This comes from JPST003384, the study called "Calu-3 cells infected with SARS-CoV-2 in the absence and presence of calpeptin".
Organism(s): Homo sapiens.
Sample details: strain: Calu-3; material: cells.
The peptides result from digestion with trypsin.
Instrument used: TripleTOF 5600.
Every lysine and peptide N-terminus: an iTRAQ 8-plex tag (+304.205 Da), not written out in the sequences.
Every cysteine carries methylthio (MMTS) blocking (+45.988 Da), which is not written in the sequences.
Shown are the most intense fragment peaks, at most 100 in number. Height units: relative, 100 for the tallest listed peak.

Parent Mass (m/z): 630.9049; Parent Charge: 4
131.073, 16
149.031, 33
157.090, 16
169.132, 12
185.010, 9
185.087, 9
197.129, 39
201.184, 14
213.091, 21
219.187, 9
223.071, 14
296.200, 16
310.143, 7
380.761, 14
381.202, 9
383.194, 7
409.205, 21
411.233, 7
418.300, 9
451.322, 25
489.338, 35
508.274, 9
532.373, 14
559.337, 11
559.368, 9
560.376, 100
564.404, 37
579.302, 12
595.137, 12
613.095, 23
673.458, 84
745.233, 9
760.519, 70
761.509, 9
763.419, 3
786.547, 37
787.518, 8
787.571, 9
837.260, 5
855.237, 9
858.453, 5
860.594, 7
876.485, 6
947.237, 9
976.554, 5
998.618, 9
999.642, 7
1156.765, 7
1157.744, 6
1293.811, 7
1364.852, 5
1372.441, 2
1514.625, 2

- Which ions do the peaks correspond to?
  451.322  y1
564.404  y2
760.519  y4
380.761  y4++
1156.765  y8
418.300  b1
489.338  b2
560.376  b3
673.458  b4
786.547  b5
998.618  b7
1293.811  b10
1364.852  b11
532.373  a3
197.129  internal-PV
296.200  internal-PVV
310.143  internal-PDP

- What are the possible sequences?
  LAAIIPDPVVAPSIVPVLK
Est. probability: 99%

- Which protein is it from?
  Cleavage stimulation factor subunit 3 (CSTF3, Q12996), residues 554 to 572.

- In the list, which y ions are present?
  y1, y2, y4 and y8.

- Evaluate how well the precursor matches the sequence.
  From the calculated m/z, 630.9052, an error of -0.4 ppm follows.